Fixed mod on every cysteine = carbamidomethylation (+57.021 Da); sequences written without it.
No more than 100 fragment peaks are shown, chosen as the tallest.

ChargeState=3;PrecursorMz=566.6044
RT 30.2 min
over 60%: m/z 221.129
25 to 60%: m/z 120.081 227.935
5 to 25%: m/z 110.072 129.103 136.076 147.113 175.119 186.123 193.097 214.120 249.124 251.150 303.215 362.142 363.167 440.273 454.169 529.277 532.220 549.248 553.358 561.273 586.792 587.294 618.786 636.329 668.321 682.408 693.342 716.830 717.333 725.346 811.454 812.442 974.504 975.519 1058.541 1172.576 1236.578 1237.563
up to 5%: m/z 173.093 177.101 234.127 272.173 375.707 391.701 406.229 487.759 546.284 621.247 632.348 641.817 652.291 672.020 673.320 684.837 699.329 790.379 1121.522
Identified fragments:
- 147.113: y1
- 303.215: y2
- 440.273: y3
- 553.358: y4
- 682.408: y5
- 811.454: y6
- 406.229: y6 2+
- 974.504: y7
- 487.759: y7 2+
- 1121.522: y8
- 561.273: y8 2+
- 1236.578: y9
- 618.786: y9 2+
- 668.321: y10 2+
- 725.346: y11 2+
- 249.124: b2
- 363.167: b3
- 129.103: y1-H2O
- 529.277: y8-CH4SO 2+
- 1172.576: y9-CH4SO
- 586.792: y9-CH4SO 2+
- 693.342: y11-CH4SO 2+
- 716.830: y11-NH3 2+
- 790.379: y12-NH3 2+
- 221.129: a2
- 186.123: int(NV-CO)
- 214.120: int(NV)
- 251.150: int(IH)
- 362.142: int(VDM(ox))
- 110.072: imm(H)
- 120.081: imm(F)
- 136.076: imm(Y)
- 587.294: y9-CH4SO 2+ 13C
- 717.333: y11-NH3 2+ 13C
Putative peptide: TFNVDM(ox)YEEIHRK
How sure: 99%
Mods: oxidation on M6 | Formula: C74H112N20O24S | Theoretical neutral mass: 1696.7879 Da | Precursor mass error: +2.0 ppm | Bond coverage: 11 of 12 | Order not shown by the fragments: T1-F2

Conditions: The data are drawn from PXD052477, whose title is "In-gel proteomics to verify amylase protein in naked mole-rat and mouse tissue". Species in the dataset: Mus musculus and Heterocephalus glaber. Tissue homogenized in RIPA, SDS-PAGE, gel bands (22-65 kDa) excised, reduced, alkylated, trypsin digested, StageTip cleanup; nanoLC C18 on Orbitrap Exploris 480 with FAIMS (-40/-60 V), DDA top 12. The proteins had been digested by trypsin. The instrument was Orbitrap Exploris 480, and the fragmentation method was HCD.